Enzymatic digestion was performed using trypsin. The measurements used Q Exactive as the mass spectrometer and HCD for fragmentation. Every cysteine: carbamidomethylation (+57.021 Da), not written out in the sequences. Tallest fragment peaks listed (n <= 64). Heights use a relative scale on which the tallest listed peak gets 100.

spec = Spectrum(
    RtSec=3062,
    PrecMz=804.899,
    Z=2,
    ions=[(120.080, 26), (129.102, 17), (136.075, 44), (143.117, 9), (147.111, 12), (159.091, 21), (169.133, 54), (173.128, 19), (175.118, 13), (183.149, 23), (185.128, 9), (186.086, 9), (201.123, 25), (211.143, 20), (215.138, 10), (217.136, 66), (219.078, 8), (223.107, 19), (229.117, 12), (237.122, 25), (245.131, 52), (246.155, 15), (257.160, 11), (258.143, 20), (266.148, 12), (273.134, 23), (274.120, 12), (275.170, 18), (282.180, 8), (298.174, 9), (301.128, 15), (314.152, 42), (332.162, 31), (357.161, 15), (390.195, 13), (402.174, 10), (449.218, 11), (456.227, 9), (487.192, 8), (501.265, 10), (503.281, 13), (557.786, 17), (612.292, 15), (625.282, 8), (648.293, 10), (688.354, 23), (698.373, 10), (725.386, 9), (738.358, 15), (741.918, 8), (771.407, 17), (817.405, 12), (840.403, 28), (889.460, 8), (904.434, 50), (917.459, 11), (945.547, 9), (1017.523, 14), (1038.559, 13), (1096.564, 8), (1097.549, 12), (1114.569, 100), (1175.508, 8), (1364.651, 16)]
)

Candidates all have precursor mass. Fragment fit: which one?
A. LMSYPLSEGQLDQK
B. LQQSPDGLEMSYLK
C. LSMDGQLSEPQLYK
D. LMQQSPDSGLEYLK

LMSYPLSEGQLDQK, candidate A.

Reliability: almost certain
Annotation: {"1114.569": "y10", "217.136": "a2", "245.131": "b2", "904.434": "y8", "136.075": "Imm-Y", "314.152": "b3-H2O", "332.162": "b3", "201.123": "int(LS)", "688.354": "y6", "183.149": "int(PL-CO)", "211.143": "int(PL)", "258.143": "y2-NH3", "173.128": "int(LS-CO)", "275.170": "y2", "557.786": "y10^2+", "129.102": "y1-H2O", "1364.651": "y12", "612.292": "int(PLSEGQ)", "1017.523": "y9", "390.195": "y3", "503.281": "y4", "147.111": "y1", "817.405": "y7", "229.117": "int(LD)", "1097.549": "y10-NH3", "257.160": "y2-H2O", "186.086": "int(GQ)", "298.174": "int(PLS)", "1096.564": "y10-H2O", "219.078": "int(MS)"}